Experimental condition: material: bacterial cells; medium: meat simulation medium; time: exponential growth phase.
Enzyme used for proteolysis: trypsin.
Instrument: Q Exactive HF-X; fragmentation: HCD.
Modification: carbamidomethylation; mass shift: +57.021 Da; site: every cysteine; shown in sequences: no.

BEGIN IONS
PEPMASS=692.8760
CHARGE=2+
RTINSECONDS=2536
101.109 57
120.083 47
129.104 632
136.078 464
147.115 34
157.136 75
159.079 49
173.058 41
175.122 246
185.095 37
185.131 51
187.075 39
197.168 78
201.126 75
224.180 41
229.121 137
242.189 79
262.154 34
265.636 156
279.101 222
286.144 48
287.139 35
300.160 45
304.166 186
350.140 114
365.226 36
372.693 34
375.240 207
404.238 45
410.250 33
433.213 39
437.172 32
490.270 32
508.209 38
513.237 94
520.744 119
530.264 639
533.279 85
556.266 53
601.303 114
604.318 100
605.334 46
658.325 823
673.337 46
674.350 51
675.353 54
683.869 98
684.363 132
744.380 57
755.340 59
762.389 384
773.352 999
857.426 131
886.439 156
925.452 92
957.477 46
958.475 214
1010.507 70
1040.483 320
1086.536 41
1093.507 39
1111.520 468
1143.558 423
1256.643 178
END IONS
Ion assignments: y1 = 175.12, y2 = 262.15, y3 = 375.24, y4 = 490.27, y7 = 857.43, y8 = 958.48, y9 = 1086.54, y10 = 1143.56, y11 = 1256.64, b2 = 242.19, b9 = 1010.51, b2-H2O = 224.18, a1 = 101.11, parent-H2O++ = 683.87, parent-NH3++ = 684.36, int(GQT) = 287.14, int(GFDI) = 433.21, immonium F = 120.08, immonium Y = 136.08
Candidates:
  KLGQTYGFDISR, probability 99%
Modifications: none | Chemical formula: C62H97N17O19 | Monoisotopic mass: 1383.7147 Da | Precursor error: +16.4 ppm | Matched intensity: 27% | Bond coverage: 9 of 11 | Neutral mass: 1383.737 Da